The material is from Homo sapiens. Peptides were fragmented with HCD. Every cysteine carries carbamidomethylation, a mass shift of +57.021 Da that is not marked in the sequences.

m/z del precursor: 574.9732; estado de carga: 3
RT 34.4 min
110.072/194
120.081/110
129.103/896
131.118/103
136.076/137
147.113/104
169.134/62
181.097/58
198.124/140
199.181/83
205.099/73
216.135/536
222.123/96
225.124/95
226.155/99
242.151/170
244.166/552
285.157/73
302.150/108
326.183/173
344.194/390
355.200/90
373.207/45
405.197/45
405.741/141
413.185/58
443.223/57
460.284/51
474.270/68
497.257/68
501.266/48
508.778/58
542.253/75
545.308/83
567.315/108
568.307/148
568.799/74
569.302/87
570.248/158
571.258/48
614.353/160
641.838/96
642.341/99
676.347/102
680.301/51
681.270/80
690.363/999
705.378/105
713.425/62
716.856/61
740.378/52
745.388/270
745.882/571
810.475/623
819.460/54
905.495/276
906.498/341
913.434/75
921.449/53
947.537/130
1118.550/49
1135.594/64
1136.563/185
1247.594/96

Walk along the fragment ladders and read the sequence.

Precursor record: m/z 574.9732 | charge 3+ | neutral mass 1721.898 Da.

With water plus a proton (19.018) as the starting point, the y ladder from the C-terminus reads:
y1 147.113: +128.095 = K
y2 244.166: +97.053 = P
y3 373.207: +129.041 = E
y4 501.266: +128.059 = Q
y5 614.353: +113.087 = L/I
y6 713.425: +99.072 = V
y7 810.475: +97.050 = P
y8 947.537: +137.062 = H
y10 1135.594: +188.057 = a gap that fits G + M (order open)
How far from the last y ion to MH+? 587.31 = a gap that this step does not resolve

b series, N-terminal end first, starting from the mass of a proton (1.007):
b2 216.135: +215.128 = a gap that fits K + S (order open)
b3 344.194: +128.059 = Q
b ion 913.434: +569.240 = a gap that this step does not resolve

Across the two ladders, b 344.194 to the complement of y 1135.594: 244.12 = a gap that fits F + P, or L/I + M (order open)

Together the steps give <gap 215.128>Q<gap 244.12><gap 188.057>HPVLQEPK, with each open stretch written as its mass. Any L could be I.

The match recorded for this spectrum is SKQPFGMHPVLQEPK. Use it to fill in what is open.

Gap 215.128 -> SK (215.127)
Gap 244.12 -> PF (244.121)
Gap 188.057 -> GM (188.062)
Total: 1721.892 Da calculated, 1721.898 Da from the precursor.

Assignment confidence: 99%
Fragment assignments:
- 110.072: imm(H)
- 120.081: imm(F)
- 129.103: y1-H2O
- 147.113: y1
- 198.124: b2-H2O
- 205.099: internal FG
- 216.135: b2
- 226.155: y2-H2O
- 242.151: internal LQ
- 244.166: y2
- 302.150: internal PFG
- 326.183: b3-H2O
- 344.194: b3
- 355.200: y3-H2O
- 373.207: y3
- 405.741: y7^2+
- 474.270: y8^2+
- 501.266: y4
- 567.315: internal PVLQE
- 568.307: y10^2+
- 569.302: parent-NH3^3+
- 570.248: internal PFGMH
- 614.353: y5
- 641.838: y11^2+
- 642.341: y11^2+ isotope
- 690.363: y12^2+
- 713.425: y6
- 740.378: b13^2+
- 745.388: y13-H2O^2+
- 745.882: y13-NH3^2+
- 810.475: y7
- 913.434: b8
- 947.537: y8
- 1135.594: y10